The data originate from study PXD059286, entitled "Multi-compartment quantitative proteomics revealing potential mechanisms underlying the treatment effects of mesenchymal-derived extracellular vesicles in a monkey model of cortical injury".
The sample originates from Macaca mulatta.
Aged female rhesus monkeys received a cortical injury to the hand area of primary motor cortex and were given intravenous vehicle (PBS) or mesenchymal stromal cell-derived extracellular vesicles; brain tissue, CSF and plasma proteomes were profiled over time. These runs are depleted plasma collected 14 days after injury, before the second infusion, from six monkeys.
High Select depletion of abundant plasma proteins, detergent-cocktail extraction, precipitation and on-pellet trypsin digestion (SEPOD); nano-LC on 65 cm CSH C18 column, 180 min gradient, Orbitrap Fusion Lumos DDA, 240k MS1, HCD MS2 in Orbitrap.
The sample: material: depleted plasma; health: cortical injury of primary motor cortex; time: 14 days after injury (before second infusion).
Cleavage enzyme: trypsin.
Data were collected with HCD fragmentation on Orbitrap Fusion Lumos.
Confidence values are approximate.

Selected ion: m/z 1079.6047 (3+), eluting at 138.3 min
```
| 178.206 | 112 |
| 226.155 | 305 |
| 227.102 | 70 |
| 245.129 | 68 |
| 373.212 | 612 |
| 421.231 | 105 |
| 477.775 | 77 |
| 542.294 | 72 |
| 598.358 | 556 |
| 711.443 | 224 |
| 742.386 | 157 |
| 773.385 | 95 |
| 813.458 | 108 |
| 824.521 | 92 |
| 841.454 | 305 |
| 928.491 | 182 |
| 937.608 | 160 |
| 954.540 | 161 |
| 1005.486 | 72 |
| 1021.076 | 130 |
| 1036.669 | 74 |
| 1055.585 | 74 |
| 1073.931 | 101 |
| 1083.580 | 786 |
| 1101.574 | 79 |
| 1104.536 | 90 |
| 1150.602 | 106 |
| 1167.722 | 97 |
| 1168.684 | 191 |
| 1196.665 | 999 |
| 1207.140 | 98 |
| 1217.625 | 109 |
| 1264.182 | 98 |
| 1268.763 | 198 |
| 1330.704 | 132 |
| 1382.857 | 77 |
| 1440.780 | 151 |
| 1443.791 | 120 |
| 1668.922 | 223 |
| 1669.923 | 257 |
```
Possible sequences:
1. RVAEGTQVLELPFKGDDITMVLILPKPEK | 0.99
Chemical formula: C147H246N36O43S
Monoisotopic mass: 3235.7890 Da
Mass error: +1.0 ppm
Intensity explained: 85%
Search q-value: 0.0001
Measured neutral mass: 3235.792 Da
Fragment annotation:
y3 373.212
y5 598.358
y6 711.443
y7 824.521
y8 937.608
y9 1036.669
y10 1167.722
y11 1268.763
y15 1668.922
y18++ 1021.076
b7 742.386
b8 841.454
b8++ 421.231
b9 954.540
b9++ 477.775
b10 1083.580
b10++ 542.294
b11 1196.665
b13 1440.780
b15++ 813.458
b17++ 928.491
b21++ 1150.602
b22++ 1207.140
a10 1055.585
p-NH3+++ 1073.931
PK internal 226.155
PE internal 227.102
PF internal 245.129
y15 M+1 1669.923